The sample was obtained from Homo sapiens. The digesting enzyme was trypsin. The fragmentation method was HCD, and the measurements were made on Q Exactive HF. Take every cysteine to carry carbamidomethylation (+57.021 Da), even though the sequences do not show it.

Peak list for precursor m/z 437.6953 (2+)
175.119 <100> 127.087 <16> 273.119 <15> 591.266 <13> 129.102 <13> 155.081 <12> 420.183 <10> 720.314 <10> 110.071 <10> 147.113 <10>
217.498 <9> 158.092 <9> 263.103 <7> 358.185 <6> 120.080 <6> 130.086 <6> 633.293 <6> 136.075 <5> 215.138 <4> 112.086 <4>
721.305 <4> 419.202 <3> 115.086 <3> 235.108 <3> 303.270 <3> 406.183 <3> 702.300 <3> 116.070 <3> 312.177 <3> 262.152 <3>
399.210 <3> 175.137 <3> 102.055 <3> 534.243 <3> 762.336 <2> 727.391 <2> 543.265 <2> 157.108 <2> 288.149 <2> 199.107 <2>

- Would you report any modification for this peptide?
  The answer is no.

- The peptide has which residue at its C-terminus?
  R (arginine).

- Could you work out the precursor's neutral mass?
  It is 873.376 Da, since (m/z − 1.00728) × 2 gives that value.

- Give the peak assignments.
  102.055: imm E, 112.086: imm R-NH3, 127.087: a2, 155.081: b2, 157.108: y1-H2O, 158.092: y1-NH3, 175.119: y1, 406.183: y3, 534.243: y4, 591.266: y5, 702.300: y6-H2O, 720.314: y6

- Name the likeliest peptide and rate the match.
  GPEGQACR [very high, 99%]

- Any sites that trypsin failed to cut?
  None were missed.

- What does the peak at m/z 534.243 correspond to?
  m/z 534.243 is due to y4, that is, the last 4 residues (QACR), charge 1+.

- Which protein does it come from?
  Unconventional myosin-XVIIIa (MYO18A, Q92614), residues 244 to 251.